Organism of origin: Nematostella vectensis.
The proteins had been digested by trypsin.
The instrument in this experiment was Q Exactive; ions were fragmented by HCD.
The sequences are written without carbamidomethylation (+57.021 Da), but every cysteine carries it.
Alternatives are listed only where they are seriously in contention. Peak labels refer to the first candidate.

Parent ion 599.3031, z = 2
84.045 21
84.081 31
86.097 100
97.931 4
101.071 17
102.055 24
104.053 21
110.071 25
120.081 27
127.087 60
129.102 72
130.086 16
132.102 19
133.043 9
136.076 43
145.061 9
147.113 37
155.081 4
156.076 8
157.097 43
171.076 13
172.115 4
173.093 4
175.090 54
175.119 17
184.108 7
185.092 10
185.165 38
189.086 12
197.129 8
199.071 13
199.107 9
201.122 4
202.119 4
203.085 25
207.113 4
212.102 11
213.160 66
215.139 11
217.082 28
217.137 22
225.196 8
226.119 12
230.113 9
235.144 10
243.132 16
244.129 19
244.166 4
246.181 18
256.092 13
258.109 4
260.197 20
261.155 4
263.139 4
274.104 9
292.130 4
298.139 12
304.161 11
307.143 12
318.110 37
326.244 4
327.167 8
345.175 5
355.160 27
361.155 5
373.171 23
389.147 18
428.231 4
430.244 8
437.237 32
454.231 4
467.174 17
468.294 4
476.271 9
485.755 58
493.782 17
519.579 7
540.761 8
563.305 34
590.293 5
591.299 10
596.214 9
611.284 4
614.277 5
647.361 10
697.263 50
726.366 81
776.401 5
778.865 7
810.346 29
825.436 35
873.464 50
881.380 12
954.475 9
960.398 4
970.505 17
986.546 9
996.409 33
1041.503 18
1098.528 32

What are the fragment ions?
y1 = 147.113, y2 = 246.181, y4 = 476.271, y5 = 563.305, y6 = 726.366, y7 = 825.436, y8 = 954.475, y9 = 1041.503, y10 = 1098.528, b2 = 157.097, b3 = 244.129, b4 = 373.171, y1-NH3 = 130.086, y10-H2O++ = 540.761, b3-H2O = 226.119, b4-H2O = 355.160, b5-H2O = 454.231, a2 = 129.102, a4 = 345.175, precursor-H2O++ = 590.293, GSE-H2O internal = 256.092, GSE internal = 274.104, Imm-E-H2O = 84.045, Imm-K-NH3 = 84.081, Imm-E = 102.055, Imm-Y = 136.076

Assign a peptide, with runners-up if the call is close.
VGSEVYSTEVK
Confidence: secure, 99%

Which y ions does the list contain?
y1, y2, y4, y5, y6, y7, y8, y9 and y10.